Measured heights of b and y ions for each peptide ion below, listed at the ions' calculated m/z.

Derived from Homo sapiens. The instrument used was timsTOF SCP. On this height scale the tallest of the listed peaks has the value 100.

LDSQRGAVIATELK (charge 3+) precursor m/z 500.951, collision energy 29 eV
260.197 21 y_2
490.287 43 y_4
561.324 28 y_5
636.867 100 y_12²⁺
657.331 12 b_6
674.408 23 y_6
694.381 97 y_13²⁺
728.369 21 b_7
773.477 18 y_7
827.437 31 b_8
901.535 15 y_9
940.521 19 b_9

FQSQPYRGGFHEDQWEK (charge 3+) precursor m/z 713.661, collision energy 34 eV
276.134 45 b_2
363.166 43 b_3
462.235 35 y_3
486.215 53 y_7²⁺
491.225 23 b_4
511.246 67 b_9²⁺
584.780 62 b_10²⁺
590.293 41 y_4
653.310 96 b_11²⁺
694.821 100 y_11²⁺
705.320 41 y_5
717.831 73 b_12²⁺
751.341 55 b_6
775.345 65 b_13²⁺
776.352 46 y_12²⁺
824.879 43 y_13²⁺
834.363 43 y_6
888.908 61 y_14²⁺
932.414 55 b_15²⁺
932.424 59 y_15²⁺
971.422 25 y_7
996.453 5 y_16²⁺
1021.485 24 b_9
1168.553 27 b_10

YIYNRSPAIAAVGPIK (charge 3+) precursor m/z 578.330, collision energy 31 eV
357.250 71 y_3
399.201 97 b_6²⁺
414.271 55 y_4
513.340 100 y_5
539.788 58 b_9²⁺
584.377 48 y_6
655.414 40 y_7
660.359 52 b_12²⁺
728.917 67 y_14²⁺
768.498 29 y_8
785.459 58 y_15²⁺
839.535 43 y_9
936.588 32 y_10
965.484 30 b_8

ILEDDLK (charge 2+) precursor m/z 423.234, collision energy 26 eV
227.175 50 b_2
260.197 6 y_2
356.218 21 b_3
375.224 16 y_3
471.245 10 b_4
490.251 10 y_4
586.272 23 b_5
619.293 100 y_5
732.377 89 y_6

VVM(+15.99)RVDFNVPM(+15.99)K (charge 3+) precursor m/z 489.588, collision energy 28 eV
294.148 100 y_2
391.201 94 y_3
490.269 88 y_4
604.312 69 y_5
634.810 91 y_10²⁺
684.344 60 y_11²⁺
716.376 49 b_6
863.444 33 b_7
977.487 32 b_8

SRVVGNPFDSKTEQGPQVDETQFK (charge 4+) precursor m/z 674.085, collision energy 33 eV
244.140 48 b_2
294.181 41 y_2
343.209 38 b_3
355.701 42 b_7²⁺
429.235 36 b_8²⁺
442.277 31 b_4
499.299 52 b_5
523.287 41 y_4
530.265 60 b_10²⁺
546.272 23 y_9²⁺
594.312 36 b_11²⁺
613.342 81 b_6
644.836 19 b_12²⁺
652.330 17 y_5
767.357 100 y_6
773.386 34 b_14²⁺
801.897 44 b_15²⁺
817.905 42 y_14²⁺
850.424 30 b_16²⁺
861.421 40 y_15²⁺
866.425 45 y_7
914.453 27 b_17²⁺
918.934 24 y_16²⁺
972.490 42 b_9
994.484 32 y_8